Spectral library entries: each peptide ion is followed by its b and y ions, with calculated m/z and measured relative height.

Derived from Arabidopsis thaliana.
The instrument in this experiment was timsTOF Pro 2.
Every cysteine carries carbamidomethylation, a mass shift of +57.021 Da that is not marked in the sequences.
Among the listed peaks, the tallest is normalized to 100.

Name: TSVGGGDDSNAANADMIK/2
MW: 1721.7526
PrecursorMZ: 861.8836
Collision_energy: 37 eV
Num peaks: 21
260.197 58 y_2
345.177 60 b_4
391.237 83 y_3
506.264 62 y_4
574.247 47 b_7
577.301 18 y_5
689.274 66 b_8
691.344 62 y_6
762.381 40 y_7
776.306 61 b_9
833.419 83 y_8
890.349 61 b_10
947.461 41 y_9
1032.423 54 b_12
1034.494 100 y_10
1146.466 56 b_13
1149.521 50 y_11
1321.569 36 y_13
1332.530 6 b_15
1378.590 44 y_14
1534.680 53 y_16

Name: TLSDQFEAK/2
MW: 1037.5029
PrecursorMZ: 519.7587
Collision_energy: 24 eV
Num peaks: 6
417.198 4 b_4
494.261 30 y_4
622.320 45 y_5
737.346 33 y_6
824.378 100 y_7
937.463 19 y_8

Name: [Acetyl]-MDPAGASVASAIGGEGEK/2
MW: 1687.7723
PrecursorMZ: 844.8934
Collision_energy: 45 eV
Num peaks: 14
386.138 65 b_3
457.175 100 b_4
462.219 39 y_4
514.197 31 b_5
519.241 45 y_5
576.262 73 y_6
585.234 78 b_6
672.266 36 b_7
689.346 45 y_7
760.384 59 y_8
847.416 87 y_9
918.453 50 y_10
1104.553 60 y_12
1175.590 82 y_13

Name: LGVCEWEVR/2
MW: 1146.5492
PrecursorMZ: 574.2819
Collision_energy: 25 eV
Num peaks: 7
403.230 52 y_3
559.254 23 b_5
589.309 42 y_4
718.352 62 y_5
874.376 70 b_7
878.383 100 y_6
1034.472 30 y_8

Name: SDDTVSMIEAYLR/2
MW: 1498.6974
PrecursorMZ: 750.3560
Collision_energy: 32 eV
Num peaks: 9
419.141 45 b_4
451.266 85 y_3
518.209 87 b_5
651.346 98 y_5
764.430 100 y_6
895.471 48 y_7
982.503 93 y_8
1049.446 50 b_10
1081.571 64 y_9

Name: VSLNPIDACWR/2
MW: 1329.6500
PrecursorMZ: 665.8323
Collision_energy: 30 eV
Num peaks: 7
414.235 53 b_4
521.229 69 y_3
592.266 18 y_4
707.293 68 y_5
820.377 32 y_6
917.430 100 y_7
1031.473 65 y_8

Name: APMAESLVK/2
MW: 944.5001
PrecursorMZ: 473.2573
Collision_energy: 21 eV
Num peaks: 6
371.175 25 b_4
446.297 43 y_4
646.377 73 y_6
777.417 94 y_7
799.402 83 b_8
874.470 100 y_8

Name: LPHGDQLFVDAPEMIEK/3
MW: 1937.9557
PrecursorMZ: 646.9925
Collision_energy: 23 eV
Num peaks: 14
373.691 94 y_6(2+)
504.269 73 b_9(2+)
561.783 49 b_10(2+)
648.310 92 b_6
649.323 44 y_5
746.375 55 y_6
761.394 47 b_7
817.412 67 y_7
908.462 71 b_8
913.443 39 y_16(2+)
932.439 16 y_8
1007.531 100 b_9
1031.508 79 y_9
1122.558 57 b_10

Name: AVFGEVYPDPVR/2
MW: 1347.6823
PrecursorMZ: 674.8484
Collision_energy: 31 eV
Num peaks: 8
504.245 96 b_5
583.320 85 y_5
603.314 94 b_6
766.377 13 b_7
845.452 79 y_7
974.494 100 y_8
1031.516 94 y_9
1178.584 83 y_10

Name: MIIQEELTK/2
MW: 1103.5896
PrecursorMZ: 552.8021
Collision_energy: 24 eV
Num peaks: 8
245.132 58 b_2
248.160 100 y_2
358.216 72 b_3
619.330 42 y_5
747.388 48 y_6
860.472 69 y_7
958.491 18 b_8
973.556 30 y_8

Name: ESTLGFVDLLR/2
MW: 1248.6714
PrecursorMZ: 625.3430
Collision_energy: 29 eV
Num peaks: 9
318.130 51 b_3
401.287 57 y_3
431.214 22 b_4
516.314 20 y_4
615.382 63 y_5
734.372 22 b_7
762.451 41 y_6
819.472 100 y_7
932.556 39 y_8

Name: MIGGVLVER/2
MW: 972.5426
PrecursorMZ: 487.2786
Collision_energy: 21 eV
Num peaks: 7
302.153 59 b_3
403.230 66 y_3
516.314 72 y_4
571.327 43 b_6
615.382 62 y_5
729.425 100 y_7
842.509 6 y_8